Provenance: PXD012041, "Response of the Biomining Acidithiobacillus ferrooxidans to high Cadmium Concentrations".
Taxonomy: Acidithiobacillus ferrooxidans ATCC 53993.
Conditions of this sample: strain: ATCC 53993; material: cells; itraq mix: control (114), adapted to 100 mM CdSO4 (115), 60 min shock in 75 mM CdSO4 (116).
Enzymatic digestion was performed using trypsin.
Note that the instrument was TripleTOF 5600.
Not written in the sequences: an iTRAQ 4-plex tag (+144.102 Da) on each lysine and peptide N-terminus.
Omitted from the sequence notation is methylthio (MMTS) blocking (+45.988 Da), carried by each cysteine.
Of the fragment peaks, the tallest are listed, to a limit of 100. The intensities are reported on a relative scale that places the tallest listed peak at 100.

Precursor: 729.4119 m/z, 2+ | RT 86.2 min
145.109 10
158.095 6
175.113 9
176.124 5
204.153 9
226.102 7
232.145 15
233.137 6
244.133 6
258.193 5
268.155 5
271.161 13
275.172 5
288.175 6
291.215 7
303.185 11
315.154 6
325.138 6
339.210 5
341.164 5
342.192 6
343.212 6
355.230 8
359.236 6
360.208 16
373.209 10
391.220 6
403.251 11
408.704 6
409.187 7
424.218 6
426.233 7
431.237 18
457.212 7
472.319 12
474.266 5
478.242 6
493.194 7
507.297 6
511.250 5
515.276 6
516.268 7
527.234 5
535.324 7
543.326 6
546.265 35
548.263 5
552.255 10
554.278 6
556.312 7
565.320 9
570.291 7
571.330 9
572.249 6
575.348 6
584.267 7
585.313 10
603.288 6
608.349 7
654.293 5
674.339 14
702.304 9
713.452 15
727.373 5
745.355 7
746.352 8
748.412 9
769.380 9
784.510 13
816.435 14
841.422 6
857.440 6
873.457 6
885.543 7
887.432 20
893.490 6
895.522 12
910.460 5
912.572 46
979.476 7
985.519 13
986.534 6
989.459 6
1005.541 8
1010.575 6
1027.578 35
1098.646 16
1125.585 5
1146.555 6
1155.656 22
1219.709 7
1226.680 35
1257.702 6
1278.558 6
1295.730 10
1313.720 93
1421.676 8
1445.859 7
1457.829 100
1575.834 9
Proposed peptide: SAGADQAAAVLALR, 0.99
Mods: only the fixed ones | Calculated monoisotopic mass: 1456.8120 Da | Mass error: -1.9 ppm | Intensity explained: 29% | Bond coverage: 10 of 13 | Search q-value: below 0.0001 | Order not fixed by the main ion series: A12-R14
Annotated peaks: y3 (359.236); y4 (472.319); y8 (784.510); y9 (912.572); y10 (1027.578); y11 (1098.646); y12 (1155.656); y13 (1226.680); b1 (232.145); b4 (431.237); b5 (546.265); b7 (745.355); b9 (887.432); y1-NH3 (158.095); y9-NH3 (895.522); y10-NH3 (1010.575); b3-H2O (342.192); whole tag (145.109)